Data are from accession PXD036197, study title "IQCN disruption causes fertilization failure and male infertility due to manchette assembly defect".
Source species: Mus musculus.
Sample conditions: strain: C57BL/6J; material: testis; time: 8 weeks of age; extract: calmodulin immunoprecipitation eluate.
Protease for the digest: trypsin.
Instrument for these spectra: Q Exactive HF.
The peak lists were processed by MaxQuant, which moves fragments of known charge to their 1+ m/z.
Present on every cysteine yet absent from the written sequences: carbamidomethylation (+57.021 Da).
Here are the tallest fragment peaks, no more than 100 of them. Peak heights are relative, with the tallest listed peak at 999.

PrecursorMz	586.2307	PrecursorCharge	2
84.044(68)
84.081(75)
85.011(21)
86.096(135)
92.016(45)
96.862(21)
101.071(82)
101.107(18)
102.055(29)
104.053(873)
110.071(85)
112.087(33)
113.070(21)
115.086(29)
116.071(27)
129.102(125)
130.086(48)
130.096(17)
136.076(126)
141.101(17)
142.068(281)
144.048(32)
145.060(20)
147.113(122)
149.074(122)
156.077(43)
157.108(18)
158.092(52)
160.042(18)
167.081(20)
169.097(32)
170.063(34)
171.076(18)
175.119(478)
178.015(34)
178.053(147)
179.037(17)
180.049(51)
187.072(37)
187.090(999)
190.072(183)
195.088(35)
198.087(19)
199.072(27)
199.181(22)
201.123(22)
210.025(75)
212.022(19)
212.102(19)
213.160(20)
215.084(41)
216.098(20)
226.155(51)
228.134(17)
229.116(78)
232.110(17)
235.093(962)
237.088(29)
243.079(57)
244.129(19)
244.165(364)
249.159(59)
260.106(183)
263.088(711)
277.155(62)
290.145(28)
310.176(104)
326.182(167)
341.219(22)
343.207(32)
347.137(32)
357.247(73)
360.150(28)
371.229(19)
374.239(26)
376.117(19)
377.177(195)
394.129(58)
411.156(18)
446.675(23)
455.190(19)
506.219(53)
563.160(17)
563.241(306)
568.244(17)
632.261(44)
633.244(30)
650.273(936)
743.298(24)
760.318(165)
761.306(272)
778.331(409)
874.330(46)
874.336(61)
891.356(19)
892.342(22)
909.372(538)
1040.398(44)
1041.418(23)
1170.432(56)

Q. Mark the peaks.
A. {"235.093": "a2", "650.273": "y6", "104.053": "imm. M", "263.088": "b2", "909.372": "y8", "175.119": "y1", "778.331": "y7", "563.241": "y5", "761.306": "y7-NH3", "377.177": "y3", "260.106": "int(MQ)", "760.318": "y7-H2O", "101.071": "imm. Q", "84.044": "imm. E-H2O", "394.129": "b3", "506.219": "y4", "158.092": "y1-NH3", "632.261": "y6-H2O", "187.072": "int(GE)", "112.087": "imm. R-NH3", "347.137": "int(MQS)", "633.244": "y6-NH3", "102.055": "imm. E", "360.150": "y3-NH3", "290.145": "y2", "446.675": "y8-NH3 2+", "892.342": "y8-NH3", "216.098": "int(QS)", "145.060": "int(SG)", "198.087": "int(QS-H2O)", "376.117": "b3-H2O", "455.190": "y8 2+", "891.356": "y8-H2O", "157.108": "y1-H2O", "232.110": "int(MQ-CO)"}

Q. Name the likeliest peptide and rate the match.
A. MMMQSGESDR (very strong, 99%)